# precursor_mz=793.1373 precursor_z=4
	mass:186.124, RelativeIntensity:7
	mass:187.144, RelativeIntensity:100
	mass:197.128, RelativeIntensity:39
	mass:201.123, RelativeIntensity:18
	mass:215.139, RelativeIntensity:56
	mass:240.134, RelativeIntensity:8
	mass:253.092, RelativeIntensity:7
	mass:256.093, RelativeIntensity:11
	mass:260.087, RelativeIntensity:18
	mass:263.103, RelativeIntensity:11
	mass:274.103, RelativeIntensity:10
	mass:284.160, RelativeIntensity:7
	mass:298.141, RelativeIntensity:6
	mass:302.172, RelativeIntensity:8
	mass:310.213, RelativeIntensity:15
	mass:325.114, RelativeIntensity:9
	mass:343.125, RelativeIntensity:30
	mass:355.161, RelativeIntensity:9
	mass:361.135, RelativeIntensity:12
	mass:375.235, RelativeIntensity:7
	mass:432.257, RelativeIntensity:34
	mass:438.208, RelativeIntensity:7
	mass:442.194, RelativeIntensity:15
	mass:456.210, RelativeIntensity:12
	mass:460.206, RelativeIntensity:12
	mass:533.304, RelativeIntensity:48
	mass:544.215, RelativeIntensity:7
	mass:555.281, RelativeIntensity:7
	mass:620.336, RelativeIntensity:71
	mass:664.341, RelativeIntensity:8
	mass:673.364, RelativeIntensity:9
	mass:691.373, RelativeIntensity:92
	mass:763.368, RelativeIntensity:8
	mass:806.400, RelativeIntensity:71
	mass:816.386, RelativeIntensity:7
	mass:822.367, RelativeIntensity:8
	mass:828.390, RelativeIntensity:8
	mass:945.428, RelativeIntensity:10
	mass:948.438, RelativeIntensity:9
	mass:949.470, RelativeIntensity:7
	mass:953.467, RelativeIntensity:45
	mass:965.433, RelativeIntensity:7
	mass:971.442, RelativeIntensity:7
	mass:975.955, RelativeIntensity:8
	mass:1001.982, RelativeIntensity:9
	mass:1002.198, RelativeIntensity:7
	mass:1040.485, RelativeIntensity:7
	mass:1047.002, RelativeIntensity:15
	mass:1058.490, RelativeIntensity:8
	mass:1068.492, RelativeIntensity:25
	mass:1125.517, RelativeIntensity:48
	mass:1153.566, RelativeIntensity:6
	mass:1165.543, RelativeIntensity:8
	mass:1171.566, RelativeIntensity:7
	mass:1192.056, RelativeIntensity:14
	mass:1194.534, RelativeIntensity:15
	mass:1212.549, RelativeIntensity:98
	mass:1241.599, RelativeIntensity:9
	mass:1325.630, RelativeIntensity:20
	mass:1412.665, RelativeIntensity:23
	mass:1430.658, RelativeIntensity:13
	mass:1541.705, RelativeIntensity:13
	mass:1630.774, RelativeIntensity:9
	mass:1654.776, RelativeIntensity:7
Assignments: a2 = 187.144, y12 = 1212.549, y7 = 691.373, y6 = 620.336, y8 = 806.400, b2 = 215.139, y5 = 533.304, y11 = 1125.517, y9 = 953.467, b2-H2O = 197.128, y4 = 432.257, y10 = 1068.492, y14 = 1412.665, y13 = 1325.630, int SDG = 260.087, int LS = 201.123, b3-H2O = 310.213, y12-H2O = 1194.534, y22^2 = 1192.056, y15 = 1541.705, int SDGT = 361.135, int DGT-H2O = 256.093, int DF = 263.103, int DGT = 274.103, y7-H2O = 673.364, y23^2 = 1241.599, int TLS = 302.172, int HD = 253.092, int TLS-H2O = 284.160, int HDGK = 438.208, int YQHD = 544.215, int GK = 186.124, y3 = 375.235
Interpretation: LTLSDGTVYQHDGKLESISGDFDASTGSIR
Probability: 0.99
Monoisotopic mass: 3168.5211 Da
Explained intensity: 77%
Backbone bonds with an ion: 16 of 29
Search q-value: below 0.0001
Protein: Multidrug resistance protein, AcrA/AcrE family (CT1288, Q8KCW9)
Neutral mass: 3168.520 Da
Residues the ladder does not order: L1-T2, L3-T7, Y9-L15, S28-R30

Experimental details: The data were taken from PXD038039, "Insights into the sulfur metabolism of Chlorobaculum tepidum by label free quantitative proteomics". The sample comes from Chlorobaculum tepidum TLS. The sample: material: whole cell lysate; time: 20 hours post incubation. Protein digestion was performed with trypsin. Fragmentation = HCD.